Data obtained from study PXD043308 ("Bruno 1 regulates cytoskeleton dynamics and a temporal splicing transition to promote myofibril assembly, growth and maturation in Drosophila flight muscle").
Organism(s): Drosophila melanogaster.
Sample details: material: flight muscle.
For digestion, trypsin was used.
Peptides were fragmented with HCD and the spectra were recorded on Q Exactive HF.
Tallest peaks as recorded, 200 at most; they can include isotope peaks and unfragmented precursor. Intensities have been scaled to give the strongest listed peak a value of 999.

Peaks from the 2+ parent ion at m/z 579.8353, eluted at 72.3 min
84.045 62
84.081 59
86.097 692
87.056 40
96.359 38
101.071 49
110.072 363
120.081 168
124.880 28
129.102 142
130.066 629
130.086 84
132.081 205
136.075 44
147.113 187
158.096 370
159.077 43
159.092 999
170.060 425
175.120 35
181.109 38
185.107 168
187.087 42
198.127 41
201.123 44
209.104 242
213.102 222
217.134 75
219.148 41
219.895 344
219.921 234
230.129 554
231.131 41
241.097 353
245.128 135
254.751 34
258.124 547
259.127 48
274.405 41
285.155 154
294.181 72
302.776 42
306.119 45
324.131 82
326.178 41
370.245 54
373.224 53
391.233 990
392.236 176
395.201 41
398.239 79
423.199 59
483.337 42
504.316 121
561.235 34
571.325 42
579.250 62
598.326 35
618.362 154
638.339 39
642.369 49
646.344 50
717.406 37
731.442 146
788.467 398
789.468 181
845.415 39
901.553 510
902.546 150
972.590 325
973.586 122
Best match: WALGLNLPFK
Est. probability: 0.99
Cleavages seen: 9 of 9
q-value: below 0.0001
From protein: Probable sodium/potassium/calcium exchanger CG1090 (CG1090, Q9VN12)
Residues: 268-277
Species: Drosophila melanogaster
Precursor neutral mass: 1157.656 Da
Peak identities: Imm-K-NH3 84.08, Imm-L/I 86.10, Imm-N 87.06, Imm-F 120.08, y1-H2O 129.10, y1-NH3 130.09, y1 147.11, Imm-W 159.09, internal PF-CO 217.13, a2 230.13, a2 13C 231.13, internal PF 245.13, b2 258.12, b2 13C 259.13, internal GLN 285.16, y2 294.18, y3-H2O 373.22, y3 391.23, y3 13C 392.24, internal LGLN 398.24, y4 504.32, parent-NH3^2 571.33, y5 618.36, b6-NH3 638.34, y6 731.44, y7 788.47, y7 13C 789.47, y8 901.55, y9 972.59, y9 13C 973.59